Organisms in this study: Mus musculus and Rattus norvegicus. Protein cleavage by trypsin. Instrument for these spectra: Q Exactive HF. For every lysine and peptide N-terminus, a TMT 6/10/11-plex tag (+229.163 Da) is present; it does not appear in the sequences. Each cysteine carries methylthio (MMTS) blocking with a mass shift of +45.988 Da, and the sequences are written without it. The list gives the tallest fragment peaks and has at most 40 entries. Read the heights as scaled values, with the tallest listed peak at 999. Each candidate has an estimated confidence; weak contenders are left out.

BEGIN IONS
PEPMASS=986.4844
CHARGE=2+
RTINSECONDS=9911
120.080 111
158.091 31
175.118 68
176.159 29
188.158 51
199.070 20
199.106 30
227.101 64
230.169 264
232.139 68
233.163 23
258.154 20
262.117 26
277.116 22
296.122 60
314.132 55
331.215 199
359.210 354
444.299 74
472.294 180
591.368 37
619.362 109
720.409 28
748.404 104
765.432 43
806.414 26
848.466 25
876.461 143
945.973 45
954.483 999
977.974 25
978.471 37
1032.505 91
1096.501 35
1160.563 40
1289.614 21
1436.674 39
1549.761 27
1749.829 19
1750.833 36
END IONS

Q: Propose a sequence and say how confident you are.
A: EIFEQPESVFNTM(ox)R
Confidence: 0.99

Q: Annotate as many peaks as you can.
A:
- prec-CH4SO 2+, 954.483
- b1, 359.210
- cleaved tag, 230.169
- a1, 331.215
- b2, 472.294
- b5, 876.461
- imm F, 120.080
- b3, 619.362
- b4, 748.404
- y9-CH4SO, 1032.505
- a2, 444.299
- y1, 175.118
- int PE, 227.101
- int PES-H2O, 296.122
- int PES, 314.132
- y10-CH4SO, 1160.563
- y12-CH4SO, 1436.674
- a3, 591.368
- prec-NH3 2+ M+1, 978.471
- y9, 1096.501
- y1-NH3, 158.091
- int PE-CO, 199.106
- a4, 720.409
- b11, 1549.761
- y7-CH4SO, 806.414
- int FN, 262.117
- prec-NH3 2+, 977.974
- a5, 848.466
- int FE, 277.116
- y2-CH4SO, 258.154